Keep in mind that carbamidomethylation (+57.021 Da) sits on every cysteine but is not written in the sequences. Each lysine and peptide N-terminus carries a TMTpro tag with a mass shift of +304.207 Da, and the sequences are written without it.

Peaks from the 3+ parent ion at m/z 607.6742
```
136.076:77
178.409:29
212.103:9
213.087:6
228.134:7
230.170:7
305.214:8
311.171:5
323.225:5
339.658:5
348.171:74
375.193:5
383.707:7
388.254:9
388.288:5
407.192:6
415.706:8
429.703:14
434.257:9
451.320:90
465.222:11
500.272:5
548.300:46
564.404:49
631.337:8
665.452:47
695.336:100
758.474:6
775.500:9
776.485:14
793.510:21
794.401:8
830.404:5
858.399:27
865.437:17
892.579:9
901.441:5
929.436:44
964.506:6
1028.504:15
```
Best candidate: ENM[Oxidation]YAVQTLK (99%)
Modifications: oxidation on M3 | Formula: C68[13C]14H135N15[15N]4O24S | Theoretical neutral mass: 1819.9999 Da | Error: +0.5 ppm | Share of listed intensity explained: 75% | Cleavages seen: 9 of 9 | Protein's organism: Homo sapiens | Precursor neutral mass: 1820.001 Da
What each peak is:
mz,ion
136.076,imm. Y
228.134,int VQ
305.214,tag ion
388.254,y4-H2O++
434.257,b1
451.320,y1
548.300,b2
564.404,y2
631.337,b3-CH4SO
665.452,y3
695.336,b3
775.500,y4-H2O
776.485,y4-NH3
793.510,y4
794.401,b4-CH4SO
830.404,a4
858.399,b4
865.437,b5-CH4SO
892.579,y5
901.441,a5
929.436,b5
964.506,b6-CH4SO
1028.504,b6

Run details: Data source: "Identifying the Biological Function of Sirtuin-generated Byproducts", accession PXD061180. The sample comes from Homo sapiens. HCT116 NP-40 lysates treated 30 min with 1 mM metabolite or water, heated 48-58 °C, soluble fraction pooled, SP3 trypsin/LysC digestion, TMTpro labelling, basic RP fractionation (12 fractions), nanoLC-MS/MS on Orbitrap Fusion Lumos, HCD MS2. The proteins were cleaved with trypsin. Instrument and fragmentation method: Orbitrap Fusion Lumos, HCD.